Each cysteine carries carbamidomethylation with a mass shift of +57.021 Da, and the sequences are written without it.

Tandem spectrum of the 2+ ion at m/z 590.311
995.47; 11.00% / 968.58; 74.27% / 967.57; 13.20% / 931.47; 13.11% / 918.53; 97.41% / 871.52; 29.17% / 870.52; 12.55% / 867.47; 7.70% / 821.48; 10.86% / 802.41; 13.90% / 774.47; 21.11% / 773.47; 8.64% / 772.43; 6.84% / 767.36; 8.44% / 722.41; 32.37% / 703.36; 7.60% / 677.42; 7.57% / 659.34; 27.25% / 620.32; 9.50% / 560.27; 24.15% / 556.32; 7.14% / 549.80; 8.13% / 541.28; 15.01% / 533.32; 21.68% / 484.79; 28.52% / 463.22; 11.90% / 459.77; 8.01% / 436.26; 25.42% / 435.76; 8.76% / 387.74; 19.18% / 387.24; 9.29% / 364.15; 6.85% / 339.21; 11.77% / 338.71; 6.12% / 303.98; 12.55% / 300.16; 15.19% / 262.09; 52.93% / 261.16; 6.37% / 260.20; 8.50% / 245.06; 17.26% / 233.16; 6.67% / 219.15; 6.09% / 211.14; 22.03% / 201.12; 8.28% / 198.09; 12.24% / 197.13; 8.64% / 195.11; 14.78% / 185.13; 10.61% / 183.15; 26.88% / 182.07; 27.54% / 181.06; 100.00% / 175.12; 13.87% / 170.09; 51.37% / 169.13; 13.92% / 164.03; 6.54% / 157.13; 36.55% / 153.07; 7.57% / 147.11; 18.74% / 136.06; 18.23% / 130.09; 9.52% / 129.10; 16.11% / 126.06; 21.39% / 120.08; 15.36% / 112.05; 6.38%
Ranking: {"NM[Oxidation]PVSFEVIK": "high"}
Elemental formula: C53H86N12O16S
Calculated mass: 1178.6005 Da
Protein: Double-stranded RNA-binding protein Staufen homolog 2 (Stau2, Q8CJ67)
Residues: 220-229
Taxon: Mus musculus
Neutral mass: 1178.607 Da
Residues whose order the peaks leave open: N1-M2, S5-V8
Fragment annotation: 918.53 is y8 | 262.09 is b2 | 722.41 is y6 | 659.34 is internal-PVSFEV | 560.27 is internal-PVSFE | 147.11 is y1 | 245.06 is b2-NH3 | 129.10 is y1-H2O | 120.08 is F immonium | 198.09 is b2-CH4SO | 463.22 is internal-VSFE | 821.48 is y7 | 130.09 is y1-NH3 | 260.20 is y2 | 459.77 is y8++ | 364.15 is internal-SFE

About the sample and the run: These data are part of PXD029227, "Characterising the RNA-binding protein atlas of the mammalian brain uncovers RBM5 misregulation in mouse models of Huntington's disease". Taxonomy: Mus musculus. Recorded for this sample: material: brain hemisphere dissociated cells; genotype: wild type (R6/2 littermate); treatment: UV cross-linked (254 nm); extract: oligo(dT) pull-down of RNA-bound peptides; method: Q Exactive HF, C18 nanoLC, DDA. Proteins were subjected to digestion with trypsin. Fragmentation: HCD.